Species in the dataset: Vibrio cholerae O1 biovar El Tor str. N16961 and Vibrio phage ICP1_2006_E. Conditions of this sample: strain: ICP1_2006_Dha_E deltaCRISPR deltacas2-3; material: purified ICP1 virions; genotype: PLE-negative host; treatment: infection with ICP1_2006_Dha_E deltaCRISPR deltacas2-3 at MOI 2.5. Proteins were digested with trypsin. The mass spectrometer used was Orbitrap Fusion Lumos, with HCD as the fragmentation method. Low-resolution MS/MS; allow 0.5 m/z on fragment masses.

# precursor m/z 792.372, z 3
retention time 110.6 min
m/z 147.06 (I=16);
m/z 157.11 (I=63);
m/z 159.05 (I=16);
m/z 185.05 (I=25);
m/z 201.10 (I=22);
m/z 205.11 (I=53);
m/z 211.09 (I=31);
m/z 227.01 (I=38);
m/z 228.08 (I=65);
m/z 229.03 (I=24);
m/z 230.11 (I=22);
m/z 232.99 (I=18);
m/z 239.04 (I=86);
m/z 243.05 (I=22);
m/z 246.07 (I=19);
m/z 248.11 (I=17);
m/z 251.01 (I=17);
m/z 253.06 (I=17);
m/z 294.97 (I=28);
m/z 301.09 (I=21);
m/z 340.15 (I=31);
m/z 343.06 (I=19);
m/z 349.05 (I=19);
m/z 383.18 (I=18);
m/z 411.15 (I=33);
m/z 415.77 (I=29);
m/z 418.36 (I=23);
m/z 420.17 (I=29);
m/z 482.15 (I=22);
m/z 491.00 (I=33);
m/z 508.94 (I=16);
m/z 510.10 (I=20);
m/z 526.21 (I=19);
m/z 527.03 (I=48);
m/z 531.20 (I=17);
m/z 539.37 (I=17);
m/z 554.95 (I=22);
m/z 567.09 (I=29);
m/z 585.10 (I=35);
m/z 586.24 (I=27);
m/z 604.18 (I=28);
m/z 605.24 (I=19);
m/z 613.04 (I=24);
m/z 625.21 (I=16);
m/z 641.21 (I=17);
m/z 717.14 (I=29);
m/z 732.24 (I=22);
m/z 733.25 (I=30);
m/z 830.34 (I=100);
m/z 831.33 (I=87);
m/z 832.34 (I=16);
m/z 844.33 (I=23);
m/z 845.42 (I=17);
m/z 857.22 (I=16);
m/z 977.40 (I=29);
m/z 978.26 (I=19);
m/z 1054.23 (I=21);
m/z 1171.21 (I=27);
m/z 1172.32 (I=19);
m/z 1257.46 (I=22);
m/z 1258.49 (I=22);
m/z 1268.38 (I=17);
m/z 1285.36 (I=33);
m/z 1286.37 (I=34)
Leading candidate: TMGEWHDQADNIFPELAACVK
Assignment confidence: 99%
Mods: none; Molecular formula: C104H155N27O33S2; Intensity explained: 34%; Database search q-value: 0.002; From protein: Conserved structural protein (ORF84, F1D1A6); Protein positions: 266-286; Observed mass: 2374.094 Da; Residues whose order the peaks leave open: T1-M2, G3-D7, Q8-D10
Peak labels: 147.06 y(1), 159.05 immonium W, 205.11 a(2), 228.08 y(2)-H2O, 232.99 b(2), 246.07 y(2), 349.05 y(3), 415.77 y(8)(2+), 420.17 y(4), 491.00 y(5), 604.18 y(6), 733.25 y(7), 830.34 y(8), 857.22 b(7), 977.40 y(9), 978.26 y(9)+i, 1171.21 b(10), 1172.32 b(10)+i, 1268.38 b(11)-NH3, 1285.36 b(11)